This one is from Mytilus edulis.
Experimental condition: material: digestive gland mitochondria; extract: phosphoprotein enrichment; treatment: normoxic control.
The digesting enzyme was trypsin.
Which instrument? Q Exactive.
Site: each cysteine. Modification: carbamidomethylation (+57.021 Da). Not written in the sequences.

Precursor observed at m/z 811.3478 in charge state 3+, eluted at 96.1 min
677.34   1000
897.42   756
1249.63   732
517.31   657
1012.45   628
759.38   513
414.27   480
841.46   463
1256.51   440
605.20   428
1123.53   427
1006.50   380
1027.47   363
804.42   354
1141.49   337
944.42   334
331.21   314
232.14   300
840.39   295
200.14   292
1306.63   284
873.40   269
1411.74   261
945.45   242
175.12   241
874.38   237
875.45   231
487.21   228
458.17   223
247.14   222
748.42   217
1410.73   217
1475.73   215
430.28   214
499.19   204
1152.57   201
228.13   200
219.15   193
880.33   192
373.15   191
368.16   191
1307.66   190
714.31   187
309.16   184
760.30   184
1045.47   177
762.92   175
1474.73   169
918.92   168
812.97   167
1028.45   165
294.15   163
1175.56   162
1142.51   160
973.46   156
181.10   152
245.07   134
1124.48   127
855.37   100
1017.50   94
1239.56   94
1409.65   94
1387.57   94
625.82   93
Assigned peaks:
y1	175.12
y2	232.14
y3	331.21
y4	430.28
y5	517.31
y6	677.34
y8	897.42
y9	1012.45
y10	1141.49
y11	1256.51
y12	1387.57
b3	487.21
b6	760.30
b7	873.40
b8	944.42
b9	1045.47
b7-H2O	855.37
b9-H2O	1027.47
Call: WYHTGDIATMDEDGYCSVVGR (high, 99%)
Mods: only the fixed ones
Elemental formula: C104H150N28O36S2
Monoisotopic mass: 2431.0209 Da
Precursor mass error: +0.3 ppm
Intensity explained: 38%
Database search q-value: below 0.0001